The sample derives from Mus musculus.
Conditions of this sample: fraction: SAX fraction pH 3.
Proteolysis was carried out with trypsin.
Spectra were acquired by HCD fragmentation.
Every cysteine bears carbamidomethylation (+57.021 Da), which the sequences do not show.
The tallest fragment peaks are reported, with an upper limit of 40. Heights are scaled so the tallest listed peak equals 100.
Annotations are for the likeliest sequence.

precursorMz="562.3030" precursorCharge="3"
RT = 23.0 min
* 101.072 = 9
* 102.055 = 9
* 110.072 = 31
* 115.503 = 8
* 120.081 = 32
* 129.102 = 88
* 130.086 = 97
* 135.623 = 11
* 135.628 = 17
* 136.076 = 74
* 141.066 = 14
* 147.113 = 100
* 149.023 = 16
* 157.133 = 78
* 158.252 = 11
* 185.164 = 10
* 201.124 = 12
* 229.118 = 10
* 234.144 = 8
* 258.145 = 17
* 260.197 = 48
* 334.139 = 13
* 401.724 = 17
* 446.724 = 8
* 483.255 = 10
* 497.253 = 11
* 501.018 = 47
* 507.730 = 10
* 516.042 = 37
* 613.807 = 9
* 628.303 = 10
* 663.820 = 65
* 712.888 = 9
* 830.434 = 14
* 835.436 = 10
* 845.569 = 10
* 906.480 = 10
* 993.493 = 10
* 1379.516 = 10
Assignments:
147.113: y(1)
260.197: y(2)
830.434: b(7)
993.493: b(8)
497.253: b(8)^2
663.820: b(11)^2
129.102: y(1)-H2O
130.086: y(1)-NH3
157.133: a(2)
334.139: internal-FEG
101.072: imm(Q)
102.055: imm(E)
110.072: imm(H)
120.081: imm(F)
136.076: imm(Y)
Top candidate: ALQHRSHYFEGVLK [90%]
Modifications: none
Elemental formula: C77H117N23O20
Calculated mass: 1683.8845 Da
Mass error: +1.6 ppm
Share of listed intensity explained: 67%
Bonds covered: 5 of 13
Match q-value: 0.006
Neutral mass: 1683.887 Da
Residues whose order the peaks leave open: A1-H7, F9-G11